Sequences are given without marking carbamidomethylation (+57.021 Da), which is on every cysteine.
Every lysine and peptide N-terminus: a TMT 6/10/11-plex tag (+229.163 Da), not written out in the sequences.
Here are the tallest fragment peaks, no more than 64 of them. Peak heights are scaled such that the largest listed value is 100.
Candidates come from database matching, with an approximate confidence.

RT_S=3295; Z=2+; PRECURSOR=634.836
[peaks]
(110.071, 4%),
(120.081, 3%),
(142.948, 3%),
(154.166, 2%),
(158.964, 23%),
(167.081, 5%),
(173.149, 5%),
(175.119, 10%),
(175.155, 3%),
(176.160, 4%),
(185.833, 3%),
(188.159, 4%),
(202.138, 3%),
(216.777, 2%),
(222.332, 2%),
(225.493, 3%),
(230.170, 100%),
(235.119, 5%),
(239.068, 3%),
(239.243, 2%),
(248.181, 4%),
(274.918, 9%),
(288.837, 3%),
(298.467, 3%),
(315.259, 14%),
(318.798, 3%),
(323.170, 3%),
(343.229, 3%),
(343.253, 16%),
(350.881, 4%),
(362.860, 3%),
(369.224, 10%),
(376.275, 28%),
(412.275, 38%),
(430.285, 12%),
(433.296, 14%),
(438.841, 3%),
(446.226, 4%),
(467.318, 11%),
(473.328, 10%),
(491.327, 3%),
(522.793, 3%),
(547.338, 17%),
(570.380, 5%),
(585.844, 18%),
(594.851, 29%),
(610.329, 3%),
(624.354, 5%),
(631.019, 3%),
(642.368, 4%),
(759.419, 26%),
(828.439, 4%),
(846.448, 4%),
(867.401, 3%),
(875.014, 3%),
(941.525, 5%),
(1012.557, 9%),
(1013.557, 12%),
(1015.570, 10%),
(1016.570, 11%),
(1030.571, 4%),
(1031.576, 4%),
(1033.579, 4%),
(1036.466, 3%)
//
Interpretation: LS[Phospho]PDNGK
How sure: near certain, 99%
Modified residues: phosphorylation on S2; Chemical formula: C46[13C]8H92N11[15N]2O19P; Monoisotopic mass: 1267.6579 Da; Intensity explained: 49%; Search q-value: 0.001; Source protein: E3 ubiquitin-protein ligase TRIM34 (TRIM34, Q9BYJ4); Observed mass: 1267.657 Da
Peak assignments:
230.170	tag ion
315.259	a1
323.170	y4-NH3 2+
343.253	b1
376.275	y1
412.275	b2-H3PO4
433.296	y2
547.338	y3
585.844	prec-H3PO4 2+
624.354	b4-H3PO4
759.419	y5
828.439	y6-H3PO4

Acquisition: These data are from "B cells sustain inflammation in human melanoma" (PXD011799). The material is from Homo sapiens. Conditions of this sample: material: EBV-immortalized B cells (peripheral blood and tumor-associated); extract: TiO2 phosphopeptide enrichment; fraction: 9. Cleaved with trypsin. Acquisition: HCD on Orbitrap Fusion Lumos.